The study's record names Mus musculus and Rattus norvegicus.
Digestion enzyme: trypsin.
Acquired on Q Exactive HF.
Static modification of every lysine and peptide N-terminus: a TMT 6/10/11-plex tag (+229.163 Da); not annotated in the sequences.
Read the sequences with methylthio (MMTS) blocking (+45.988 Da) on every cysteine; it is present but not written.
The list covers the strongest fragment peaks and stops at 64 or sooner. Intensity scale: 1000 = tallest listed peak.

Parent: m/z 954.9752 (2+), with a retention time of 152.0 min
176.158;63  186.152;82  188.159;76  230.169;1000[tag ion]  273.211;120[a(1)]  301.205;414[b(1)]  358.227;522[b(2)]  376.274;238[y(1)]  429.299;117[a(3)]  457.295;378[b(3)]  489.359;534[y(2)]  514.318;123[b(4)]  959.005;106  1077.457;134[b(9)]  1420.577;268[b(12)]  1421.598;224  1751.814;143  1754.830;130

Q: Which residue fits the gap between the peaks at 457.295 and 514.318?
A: Between the peaks lies a gap of 57.023, matching glycine (G), for which the residue mass is 57.021.

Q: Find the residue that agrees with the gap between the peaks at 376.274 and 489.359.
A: A residue mass of 113.084, that of leucine or isoleucine (L/I), matches the observed gap of 113.085.

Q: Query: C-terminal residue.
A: Lysine (K).

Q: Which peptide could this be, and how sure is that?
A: AGVGPSCDDEVDLK, confident

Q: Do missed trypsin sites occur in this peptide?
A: None.

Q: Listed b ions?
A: b1, b2, b3, b4, b9 and b12.

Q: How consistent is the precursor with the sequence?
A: Error -0.8 ppm vs. calculated m/z 954.9760.

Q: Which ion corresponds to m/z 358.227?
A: Peak at m/z 358.227, assigned b(2): the first 2 residues (AG), charge 1+.